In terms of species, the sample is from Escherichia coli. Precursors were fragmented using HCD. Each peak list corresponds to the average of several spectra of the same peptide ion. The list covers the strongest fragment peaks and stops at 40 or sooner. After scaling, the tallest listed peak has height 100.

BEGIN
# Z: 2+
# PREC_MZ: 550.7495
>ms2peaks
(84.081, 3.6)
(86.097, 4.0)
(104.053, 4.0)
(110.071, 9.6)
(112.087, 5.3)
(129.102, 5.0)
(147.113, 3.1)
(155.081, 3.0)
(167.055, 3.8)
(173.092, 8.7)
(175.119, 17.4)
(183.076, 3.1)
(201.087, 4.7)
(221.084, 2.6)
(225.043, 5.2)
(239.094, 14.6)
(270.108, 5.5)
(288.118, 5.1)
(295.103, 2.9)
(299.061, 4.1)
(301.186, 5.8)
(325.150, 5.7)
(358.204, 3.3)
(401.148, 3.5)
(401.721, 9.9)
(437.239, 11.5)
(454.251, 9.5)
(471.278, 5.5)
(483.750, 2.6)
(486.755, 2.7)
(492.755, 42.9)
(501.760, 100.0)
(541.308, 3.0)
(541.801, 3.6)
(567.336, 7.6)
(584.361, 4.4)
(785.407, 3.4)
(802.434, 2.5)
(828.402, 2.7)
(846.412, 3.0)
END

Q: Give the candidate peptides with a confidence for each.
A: EASMLAS(ph)RR, 99%

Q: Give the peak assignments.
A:
| m/z | ion |
|---|---|
| 86.097 | immonium L/I |
| 104.053 | immonium M |
| 112.087 | immonium R-NH3 |
| 173.092 | a2 |
| 175.119 | y1 |
| 183.076 | b2-H2O |
| 201.087 | b2 |
| 270.108 | b3-H2O |
| 288.118 | b3 |
| 358.204 | y6-H3PO4²⁺ |
| 401.148 | b4-H2O |
| 401.721 | y7-H3PO4²⁺ |
| 437.239 | y8-H3PO4²⁺ |
| 471.278 | y4-H3PO4 |
| 501.760 | parent-H3PO4²⁺ |
| 584.361 | y5-H3PO4 |
| 802.434 | y7-H3PO4 |
| 828.402 | b8-H3PO4 |

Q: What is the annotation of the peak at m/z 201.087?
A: Ion b2 is the peak at m/z 201.087: the first 2 residues (EA), charge 1+.